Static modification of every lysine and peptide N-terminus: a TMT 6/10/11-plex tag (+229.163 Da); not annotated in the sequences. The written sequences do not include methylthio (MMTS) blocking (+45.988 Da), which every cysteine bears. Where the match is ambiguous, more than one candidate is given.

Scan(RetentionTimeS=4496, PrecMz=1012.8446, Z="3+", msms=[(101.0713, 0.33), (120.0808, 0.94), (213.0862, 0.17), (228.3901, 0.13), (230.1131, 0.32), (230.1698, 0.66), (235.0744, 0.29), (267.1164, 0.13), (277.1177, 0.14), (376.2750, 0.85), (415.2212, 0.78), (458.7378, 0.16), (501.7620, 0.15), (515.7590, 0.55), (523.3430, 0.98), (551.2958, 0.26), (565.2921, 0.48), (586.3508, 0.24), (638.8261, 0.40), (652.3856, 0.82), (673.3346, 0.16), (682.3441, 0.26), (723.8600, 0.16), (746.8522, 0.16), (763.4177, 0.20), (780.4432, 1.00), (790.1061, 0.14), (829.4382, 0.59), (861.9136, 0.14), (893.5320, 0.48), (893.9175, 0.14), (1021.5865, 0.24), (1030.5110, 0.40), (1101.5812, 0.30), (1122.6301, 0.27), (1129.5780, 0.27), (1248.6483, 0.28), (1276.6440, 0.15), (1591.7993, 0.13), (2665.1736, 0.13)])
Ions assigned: y1 +K = 376.2750, y2 +F = 523.3430, y3 +E = 652.3856, y4 +Q = 780.4432, y5 +I = 893.5320, y6 +Q = 1021.5865, y7 +T = 1122.6301, b3 +RAE = 586.3508, b6 +GAN[Deamidated] = 829.4382, b6++ = 415.2212, b7++ +S = 458.7378, b8 +N = 1030.5110, b8++ = 515.7590, b9 +V = 1129.5780, b9++ = 565.2921, b10 +F = 1276.6440, b10++ = 638.8261, b11++ +S = 682.3441, b14++ +M[Oxidation]FE = 893.9175, y4-NH3 = 763.4177, b11-H2O++ = 673.3346, b12-H2O++ = 746.8522, a9 = 1101.5812, a10 = 1248.6483, internal QT = 230.1131, internal SM[Oxidation] = 235.0744, internal FE = 277.1177, imm. Q = 101.0713, imm. F = 120.0808, intact tag = 230.1698
Possible sequences:
1. RAEGAN[Deamidated]SNVFSM[Oxidation]FEQTQIQEFK | 98%
Molecular formula: C127[13C]8H208N32[15N]2O43S; Monoisotopic mass: 3035.5064 Da; Precursor error: +1.8 ppm; Matched intensity: 89%; Cleavages seen: 15 of 21; Protein match: Myosin regulatory light chain 2, ventricular/cardiac muscle isoform (MYL2, Q7M2V4); Residues: 9-30; Organism: Oryctolagus cuniculus; Measured neutral mass: 3035.512 Da; Order not shown by the fragments: R1-E3, G4-N6, M12-E14

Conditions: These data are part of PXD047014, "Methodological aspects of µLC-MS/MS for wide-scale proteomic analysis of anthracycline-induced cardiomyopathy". Sample: Oryctolagus cuniculus. Sample details: strain: New Zealand White; material: left ventricular myocardium; tmt channels: daunorubicin-treated and saline control, 3 animals each. The enzyme used for digestion was trypsin. Instrument = Q Exactive; fragmentation = HCD.